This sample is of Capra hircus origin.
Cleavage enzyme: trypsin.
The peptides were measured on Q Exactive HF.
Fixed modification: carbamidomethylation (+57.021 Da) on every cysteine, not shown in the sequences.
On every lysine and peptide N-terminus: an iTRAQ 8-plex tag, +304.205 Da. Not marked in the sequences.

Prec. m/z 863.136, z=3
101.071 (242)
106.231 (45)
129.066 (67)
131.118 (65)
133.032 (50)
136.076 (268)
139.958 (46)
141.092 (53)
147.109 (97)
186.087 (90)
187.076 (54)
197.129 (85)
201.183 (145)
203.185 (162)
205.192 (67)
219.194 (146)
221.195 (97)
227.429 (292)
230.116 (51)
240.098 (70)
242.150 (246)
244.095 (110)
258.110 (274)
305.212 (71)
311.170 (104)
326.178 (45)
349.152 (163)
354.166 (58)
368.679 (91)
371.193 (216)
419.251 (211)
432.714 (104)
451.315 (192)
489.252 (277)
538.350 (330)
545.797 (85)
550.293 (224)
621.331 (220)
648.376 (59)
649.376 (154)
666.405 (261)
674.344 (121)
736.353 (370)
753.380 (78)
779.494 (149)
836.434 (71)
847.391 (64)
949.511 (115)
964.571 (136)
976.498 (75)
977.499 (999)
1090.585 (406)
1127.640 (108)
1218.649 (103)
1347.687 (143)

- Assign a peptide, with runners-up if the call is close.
  NMADQIIQEIYGQIQSK - 99%

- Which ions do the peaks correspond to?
  101.071  immonium Q
136.076  immonium Y
186.087  internal GQ
240.098  internal QE-H2O
242.150  internal QI
258.110  internal QE
305.212  tag ion
349.152  internal YGQ
371.193  internal IQE
419.251  b1
451.315  y1
538.350  y2
550.293  b2
621.331  b3
649.376  y3-NH3
666.405  y3
736.353  b4
779.494  y4
847.391  b5-NH3
949.511  a6
964.571  y6
977.499  b6
1090.585  b7
1127.640  y7
1218.649  b8
1347.687  b9

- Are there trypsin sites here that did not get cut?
  Missed sites: 0.